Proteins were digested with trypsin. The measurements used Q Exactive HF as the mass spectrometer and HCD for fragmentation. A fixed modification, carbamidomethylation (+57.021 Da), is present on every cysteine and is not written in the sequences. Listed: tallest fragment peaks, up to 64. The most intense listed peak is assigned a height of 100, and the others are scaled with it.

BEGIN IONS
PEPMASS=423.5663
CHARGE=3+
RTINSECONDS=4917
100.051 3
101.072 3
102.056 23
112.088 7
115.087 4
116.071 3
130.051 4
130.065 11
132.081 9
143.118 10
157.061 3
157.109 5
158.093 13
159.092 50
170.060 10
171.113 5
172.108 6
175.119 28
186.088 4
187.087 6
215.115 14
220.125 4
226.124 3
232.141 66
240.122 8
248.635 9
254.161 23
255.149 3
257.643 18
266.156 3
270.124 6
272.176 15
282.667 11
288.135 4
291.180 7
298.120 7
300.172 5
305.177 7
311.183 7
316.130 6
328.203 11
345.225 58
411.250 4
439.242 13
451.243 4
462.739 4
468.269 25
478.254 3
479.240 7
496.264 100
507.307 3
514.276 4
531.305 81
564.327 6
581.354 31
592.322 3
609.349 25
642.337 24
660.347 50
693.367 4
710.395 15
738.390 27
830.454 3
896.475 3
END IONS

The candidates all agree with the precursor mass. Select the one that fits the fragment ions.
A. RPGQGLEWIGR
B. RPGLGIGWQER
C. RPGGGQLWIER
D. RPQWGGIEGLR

A
How many b and y ions does each candidate match? 17 for A, 3 for B, 4 for C and 4 for D.

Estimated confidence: 99%
Explained peaks:
496.264 b5
531.305 y4
232.141 y2
345.225 y3
660.347 y5
159.092 immonium W
581.354 a6
175.119 y1
738.390 b7
609.349 b6
468.269 a5
642.337 y5-H2O
254.161 b2
102.056 immonium E
257.643 y4-NH3^2
272.176 int WI-CO
710.395 a7
215.115 y2-NH3
439.242 b4
158.093 y1-NH3
143.118 int GL-CO
248.635 b5^2
240.122 b5-NH3^2
305.177 b6^2
298.120 int EW-H2O
479.240 b5-NH3
112.088 immonium R-NH3
311.183 b3
316.130 int EW
157.109 y1-H2O
171.113 int GL
300.172 int WI
186.088 int GQ
514.276 y4-NH3
220.125 b4^2
411.250 a4
462.739 b8^2
288.135 int EW-CO
830.454 y7
592.322 b6-NH3
101.072 immonium Q
478.254 b5-H2O
266.156 y4^2